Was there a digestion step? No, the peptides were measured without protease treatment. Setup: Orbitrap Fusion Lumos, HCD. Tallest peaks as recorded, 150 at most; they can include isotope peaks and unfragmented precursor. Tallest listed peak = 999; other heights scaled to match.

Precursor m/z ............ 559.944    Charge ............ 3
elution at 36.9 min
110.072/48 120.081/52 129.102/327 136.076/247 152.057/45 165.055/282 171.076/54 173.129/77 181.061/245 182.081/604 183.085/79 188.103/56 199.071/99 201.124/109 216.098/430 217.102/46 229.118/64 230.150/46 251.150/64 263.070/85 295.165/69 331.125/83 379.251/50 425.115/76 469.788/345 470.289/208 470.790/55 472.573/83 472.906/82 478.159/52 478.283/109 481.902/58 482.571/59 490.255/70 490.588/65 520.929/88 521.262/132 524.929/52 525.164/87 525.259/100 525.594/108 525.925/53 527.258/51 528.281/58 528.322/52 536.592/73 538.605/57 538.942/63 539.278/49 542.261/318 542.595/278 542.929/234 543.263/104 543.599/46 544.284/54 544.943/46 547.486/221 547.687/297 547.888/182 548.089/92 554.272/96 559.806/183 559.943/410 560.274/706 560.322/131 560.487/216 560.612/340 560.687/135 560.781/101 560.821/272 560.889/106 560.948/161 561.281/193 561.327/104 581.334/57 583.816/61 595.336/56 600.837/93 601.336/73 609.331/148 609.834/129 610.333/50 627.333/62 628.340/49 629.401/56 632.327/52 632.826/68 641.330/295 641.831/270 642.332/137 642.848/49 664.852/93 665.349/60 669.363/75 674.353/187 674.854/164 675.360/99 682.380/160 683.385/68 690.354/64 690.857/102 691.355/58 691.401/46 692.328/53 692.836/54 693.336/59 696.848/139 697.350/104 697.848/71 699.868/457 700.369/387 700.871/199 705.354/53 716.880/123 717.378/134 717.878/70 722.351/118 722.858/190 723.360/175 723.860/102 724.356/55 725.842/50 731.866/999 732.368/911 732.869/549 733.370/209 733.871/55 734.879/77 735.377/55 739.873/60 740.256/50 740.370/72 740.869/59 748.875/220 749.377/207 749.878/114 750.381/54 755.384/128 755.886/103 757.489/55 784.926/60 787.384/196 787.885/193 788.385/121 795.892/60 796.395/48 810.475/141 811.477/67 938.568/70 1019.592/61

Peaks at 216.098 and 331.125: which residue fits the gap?
They sit 115.027 apart, and that matches aspartate (D) (residue mass 115.027).

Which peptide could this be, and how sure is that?
SQDM(ox)FDKKTKASLY
Match probability: 99%

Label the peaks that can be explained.
731.87 y12++, 732.37 y12++ iso1, 560.27 prec+++ iso1, 182.08 y1+, 732.87 y12++ iso2, 699.87 y12-CH4SO++, 216.10 b2+, 559.94 prec+++, 700.37 y12-CH4SO++ iso1, 469.79 y8++, 560.61 prec+++ iso2, 136.08 Y immonium, 748.88 b13++, 733.37 y12++ iso3, 470.29 y8++ iso1, 749.38 b13++ iso1, 700.87 y12-CH4SO++ iso2, 787.38 y13-NH3++, 787.89 y13-NH3++ iso1, 722.86 y12-H2O++, 674.35 y11++, 723.36 y12-H2O++ iso1, 674.85 y11++ iso1, 682.38 y6+, 810.48 y7+, 788.39 y13-NH3++ iso2, 749.88 b13++ iso2, 201.12 SL internal, 723.86 y12-H2O++ iso2, 199.07 b2-NH3+, 675.36 y11++ iso2, 554.27 prec-NH3+++, 600.84 y10++, 525.16 DM(ox)FD internal, 263.07 DM(ox) internal, 331.13 b3+, 183.09 y1+ iso1, 173.13 SL-CO internal, 601.34 y10++ iso1, 740.37 b13-H2O++ iso1, 938.57 y8+, 295.17 y2+, 683.39 y6+ iso1, 811.48 y7+ iso1, 739.87 b13-H2O++, 795.89 y13++, 693.34 b12++ iso2, 740.87 b13-H2O++ iso2, 581.33 y5+, 188.10 a2+, 724.36 y12-H2O++ iso3, 470.79 y8++ iso2, 692.84 b12++ iso1, 750.38 b13++ iso3, 692.33 b12++, 478.16 b4+, 120.08 F immonium, 740.26 b6+, 796.40 y13++ iso1, 230.15 KT internal, 217.10 b2+ iso1

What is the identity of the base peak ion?
The peak at m/z 731.866 is the ion y12++, which here means the last 12 residues (DMFDKKTKASLY), charge 2+.